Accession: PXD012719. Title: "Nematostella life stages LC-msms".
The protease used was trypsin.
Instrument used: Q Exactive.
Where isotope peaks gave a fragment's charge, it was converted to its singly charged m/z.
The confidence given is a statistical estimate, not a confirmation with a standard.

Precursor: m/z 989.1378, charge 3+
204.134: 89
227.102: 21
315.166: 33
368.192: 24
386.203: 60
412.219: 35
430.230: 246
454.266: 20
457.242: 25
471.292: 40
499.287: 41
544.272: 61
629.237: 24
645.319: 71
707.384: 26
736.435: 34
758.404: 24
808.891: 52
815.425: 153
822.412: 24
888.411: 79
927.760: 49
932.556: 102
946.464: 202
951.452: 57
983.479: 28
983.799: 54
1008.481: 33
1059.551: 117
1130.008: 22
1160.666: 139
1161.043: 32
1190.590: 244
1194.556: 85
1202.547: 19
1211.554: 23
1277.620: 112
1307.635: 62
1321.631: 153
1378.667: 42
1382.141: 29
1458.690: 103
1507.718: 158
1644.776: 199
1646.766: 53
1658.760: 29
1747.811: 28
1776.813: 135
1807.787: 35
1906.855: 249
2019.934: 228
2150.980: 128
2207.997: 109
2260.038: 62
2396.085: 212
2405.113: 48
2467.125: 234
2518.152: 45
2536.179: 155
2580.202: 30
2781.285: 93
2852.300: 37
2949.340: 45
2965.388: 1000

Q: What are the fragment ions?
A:
2965.388 prec
1906.855 b17
430.230 y4
1190.590 y11
2467.125 y22
2019.934 b18
2396.085 y21
946.464 y9
1644.776 b15
1507.718 b14
2536.179 b23
815.425 y8
1321.631 y12
2150.980 b19
1059.551 y10
2207.997 b20
1458.690 y13
2781.285 y25
204.134 y2
1194.556 b11
888.411 b16++
645.319 y6
1307.635 b12
544.272 y5
386.203 b4
951.452 b9
927.760 y25+++
2405.113 b22-NH3
2518.152 b23-H2O
1378.667 b13
499.287 b5
471.292 a5
2852.300 y26
412.219 y4-H2O
1008.481 b10
315.166 y3-H2O
1161.043 b21++
2580.202 y23
1382.141 y25-H2O++
1658.760 y15
707.384 b7
368.192 b4-H2O
758.404 y7
822.412 b8
1130.008 y20++
227.102 internal PE

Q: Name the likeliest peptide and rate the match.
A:
#1 IASNIAHDEGWLAEHMMIMGLTNPEGK [high]